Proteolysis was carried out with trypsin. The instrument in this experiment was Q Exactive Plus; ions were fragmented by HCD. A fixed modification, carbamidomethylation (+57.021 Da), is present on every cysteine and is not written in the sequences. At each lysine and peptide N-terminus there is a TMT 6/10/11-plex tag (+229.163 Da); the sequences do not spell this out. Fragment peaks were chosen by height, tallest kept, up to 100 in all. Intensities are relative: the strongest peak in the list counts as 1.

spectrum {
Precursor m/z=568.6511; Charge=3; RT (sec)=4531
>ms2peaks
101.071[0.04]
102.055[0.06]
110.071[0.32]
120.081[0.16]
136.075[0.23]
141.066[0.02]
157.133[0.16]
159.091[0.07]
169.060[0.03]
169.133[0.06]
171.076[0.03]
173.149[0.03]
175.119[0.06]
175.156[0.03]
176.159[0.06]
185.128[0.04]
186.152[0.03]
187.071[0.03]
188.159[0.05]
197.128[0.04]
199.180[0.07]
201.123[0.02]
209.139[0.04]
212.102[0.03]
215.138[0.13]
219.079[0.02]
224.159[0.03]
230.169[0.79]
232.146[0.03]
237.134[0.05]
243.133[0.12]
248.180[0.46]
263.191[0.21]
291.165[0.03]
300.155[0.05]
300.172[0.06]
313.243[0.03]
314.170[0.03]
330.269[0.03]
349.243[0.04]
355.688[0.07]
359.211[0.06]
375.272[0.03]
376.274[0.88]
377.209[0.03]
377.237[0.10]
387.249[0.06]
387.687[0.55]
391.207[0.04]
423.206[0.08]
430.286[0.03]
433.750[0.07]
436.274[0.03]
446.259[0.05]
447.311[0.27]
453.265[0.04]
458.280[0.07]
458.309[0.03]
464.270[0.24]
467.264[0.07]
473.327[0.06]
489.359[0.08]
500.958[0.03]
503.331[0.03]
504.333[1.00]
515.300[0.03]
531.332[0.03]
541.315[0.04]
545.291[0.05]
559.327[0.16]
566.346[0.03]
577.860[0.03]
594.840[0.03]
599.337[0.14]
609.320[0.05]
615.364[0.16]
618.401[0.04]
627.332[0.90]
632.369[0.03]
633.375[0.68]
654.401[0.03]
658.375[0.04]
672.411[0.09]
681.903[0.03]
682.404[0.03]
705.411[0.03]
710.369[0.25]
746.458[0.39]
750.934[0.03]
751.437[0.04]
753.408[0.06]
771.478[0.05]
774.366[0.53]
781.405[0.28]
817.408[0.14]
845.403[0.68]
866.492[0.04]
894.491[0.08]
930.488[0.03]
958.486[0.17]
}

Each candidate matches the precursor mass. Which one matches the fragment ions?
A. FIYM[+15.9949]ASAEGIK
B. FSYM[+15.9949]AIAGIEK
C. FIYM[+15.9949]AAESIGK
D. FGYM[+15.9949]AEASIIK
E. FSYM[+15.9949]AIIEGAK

E fits best.

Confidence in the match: secure
What each peak is: 102.06 = imm(E), 120.08 = imm(F), 136.08 = imm(Y), 157.13 = int. AI-CO, 169.06 = int. EG-H2O, 185.13 = int. AI, 187.07 = int. EG, 215.14 = int. IE-CO, 219.08 = int. M[+15.9949]A, 224.16 = y2++, 230.17 = tag ion, 243.13 = int. IE, 300.16 = int. IEG, 349.24 = a1, 376.27 = y1, 377.24 = b1, 430.29 = y2-NH3, 436.27 = a2, 446.26 = b2-H2O, 447.31 = y2, 464.27 = b2, 504.33 = y3, 599.34 = a3, 609.32 = b3-H2O, 615.36 = y4-H2O, 627.33 = b3, 633.38 = y4, 710.37 = b4-CH4SO, 746.46 = y5, 774.37 = b4, 781.41 = b5-CH4SO, 817.41 = a5, 845.40 = b5, 894.49 = b6-CH4SO, 930.49 = a6, 958.49 = b6